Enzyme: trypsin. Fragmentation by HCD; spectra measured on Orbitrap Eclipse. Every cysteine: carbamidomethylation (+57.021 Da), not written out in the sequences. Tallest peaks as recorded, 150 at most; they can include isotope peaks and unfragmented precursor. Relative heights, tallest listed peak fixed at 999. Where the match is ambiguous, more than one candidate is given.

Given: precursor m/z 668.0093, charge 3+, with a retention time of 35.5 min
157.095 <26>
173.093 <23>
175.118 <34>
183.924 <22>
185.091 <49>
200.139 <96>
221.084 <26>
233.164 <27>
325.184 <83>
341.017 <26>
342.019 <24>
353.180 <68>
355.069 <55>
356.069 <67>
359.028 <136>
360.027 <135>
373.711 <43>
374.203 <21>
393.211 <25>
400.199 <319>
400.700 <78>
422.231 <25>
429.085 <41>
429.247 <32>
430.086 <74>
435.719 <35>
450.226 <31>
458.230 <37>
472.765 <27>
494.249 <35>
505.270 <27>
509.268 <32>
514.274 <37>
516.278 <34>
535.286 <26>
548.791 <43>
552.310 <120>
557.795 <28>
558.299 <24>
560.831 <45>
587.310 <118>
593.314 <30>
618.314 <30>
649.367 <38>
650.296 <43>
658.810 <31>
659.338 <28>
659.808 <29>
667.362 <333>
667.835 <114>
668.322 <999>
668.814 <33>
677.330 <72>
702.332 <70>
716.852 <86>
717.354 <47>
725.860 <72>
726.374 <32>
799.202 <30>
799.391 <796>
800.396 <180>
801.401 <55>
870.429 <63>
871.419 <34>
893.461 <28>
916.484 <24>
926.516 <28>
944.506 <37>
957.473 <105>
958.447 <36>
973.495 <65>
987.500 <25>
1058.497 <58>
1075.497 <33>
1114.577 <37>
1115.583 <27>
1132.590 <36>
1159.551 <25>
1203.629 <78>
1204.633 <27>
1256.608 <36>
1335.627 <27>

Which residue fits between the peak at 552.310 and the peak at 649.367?
A difference of 97.057 is observed; it matches proline (P), residue mass 97.053.

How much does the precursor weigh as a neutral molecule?
From (m/z − 1.00728) × 3 we get 2001.006 Da.

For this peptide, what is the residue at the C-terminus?
Lysine, written K.

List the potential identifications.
{"AKPSPAPPPTTSAPDASGPQK": "firm"}

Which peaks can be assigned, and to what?
157.095: internal PS-CO | 185.091: internal PS | 200.139: b2 | 325.184: b7++ | 353.180: internal PSPA | 373.711: b8++ | 393.211: internal PPPT | 400.199: y8++ | 400.700: y8++ isotope | 422.231: b9++ | 429.247: y4 | 435.719: y9++ | 472.765: b10++ | 514.274: b11-H2O++ | 516.278: y5 | 535.286: b6-NH3 | 552.310: b6 | 557.795: b12-H2O++ | 558.299: b12-H2O++ isotope | 587.310: y6 | 593.314: b13-H2O++ | 649.367: b7 | 677.330: y14++ | 702.332: y7 | 716.852: y15-H2O++ | 717.354: y15-H2O++ isotope | 725.860: y15++ | 799.391: y8 | 800.396: y8 isotope | 801.401: y8 2nd isotope | 870.429: y9 | 926.516: b10-H2O | 944.506: b10 | 957.473: y10 | 1058.497: y11 | 1114.577: b12-H2O | 1115.583: b12-H2O isotope | 1132.590: b12 | 1159.551: y12 | 1203.629: b13 | 1204.633: b13 isotope | 1256.608: y13 | 1335.627: y14-H2O

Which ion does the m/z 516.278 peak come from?
m/z: 516.278 | Ion: y5 | Description: the last 5 residues (SGPQK), charge 1+